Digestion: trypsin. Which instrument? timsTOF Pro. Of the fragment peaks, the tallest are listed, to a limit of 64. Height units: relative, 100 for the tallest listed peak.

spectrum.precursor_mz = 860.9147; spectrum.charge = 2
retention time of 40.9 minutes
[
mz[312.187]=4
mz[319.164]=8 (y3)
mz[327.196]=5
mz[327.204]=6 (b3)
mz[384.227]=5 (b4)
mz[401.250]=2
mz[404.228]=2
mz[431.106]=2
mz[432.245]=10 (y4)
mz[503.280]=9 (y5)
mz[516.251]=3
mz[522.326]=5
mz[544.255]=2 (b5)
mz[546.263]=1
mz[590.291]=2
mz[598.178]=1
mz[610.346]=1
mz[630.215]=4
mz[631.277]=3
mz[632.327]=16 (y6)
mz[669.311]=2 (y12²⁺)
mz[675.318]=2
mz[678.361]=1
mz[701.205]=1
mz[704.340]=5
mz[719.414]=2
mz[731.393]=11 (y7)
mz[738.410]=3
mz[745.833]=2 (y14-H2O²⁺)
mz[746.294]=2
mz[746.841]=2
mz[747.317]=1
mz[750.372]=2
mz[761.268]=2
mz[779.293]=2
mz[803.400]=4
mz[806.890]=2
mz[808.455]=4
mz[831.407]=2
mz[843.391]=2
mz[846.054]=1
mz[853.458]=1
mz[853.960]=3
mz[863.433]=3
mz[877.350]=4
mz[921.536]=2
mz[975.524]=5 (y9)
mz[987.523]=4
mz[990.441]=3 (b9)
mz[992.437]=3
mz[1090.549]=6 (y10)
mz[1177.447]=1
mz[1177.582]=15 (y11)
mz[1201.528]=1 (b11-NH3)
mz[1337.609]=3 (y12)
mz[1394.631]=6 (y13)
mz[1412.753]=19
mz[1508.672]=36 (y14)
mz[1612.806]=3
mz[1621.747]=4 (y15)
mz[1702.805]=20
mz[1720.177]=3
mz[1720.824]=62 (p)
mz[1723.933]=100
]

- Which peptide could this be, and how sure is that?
  VINGC(cam)SDLMVEALGDK
ID confidence: near certain
Also possible: none found